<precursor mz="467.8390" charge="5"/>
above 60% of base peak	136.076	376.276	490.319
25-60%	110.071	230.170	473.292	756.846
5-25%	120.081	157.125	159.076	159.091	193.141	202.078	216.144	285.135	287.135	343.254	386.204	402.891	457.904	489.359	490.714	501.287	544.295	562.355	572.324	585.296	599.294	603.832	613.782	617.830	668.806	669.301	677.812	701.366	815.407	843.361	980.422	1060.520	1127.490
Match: SAQVFHYINHAEDYGLNK[TMT6plex]
Probability: 90%
Not ruled out: none
Calculated mass: 2334.1596 Da
Error: -0.4 ppm
Intensity explained: 64%
Bond coverage: 8 of 17
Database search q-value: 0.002
Neutral mass: 2334.159 Da
Peaks accounted for:
immonium H: 110.071
immonium F: 120.081
immonium Y: 136.076
b2+: 159.076
tag ion: 230.170
int. FH: 285.135
b3+: 287.135
y1+: 376.276
b4+: 386.204
y2-NH3+: 473.292
y2+: 490.319
b10++: 599.294
b13++: 756.846
b9+: 1060.520

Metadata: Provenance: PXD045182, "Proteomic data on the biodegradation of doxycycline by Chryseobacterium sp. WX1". The sample material stems from Chryseobacterium sp. P567. Experimental condition: strain: WX1; material: cells; time: 24 h; medium: doxycycline degradation medium. The proteins underwent trypsin digestion. Acquisition: HCD on Orbitrap Exploris 480.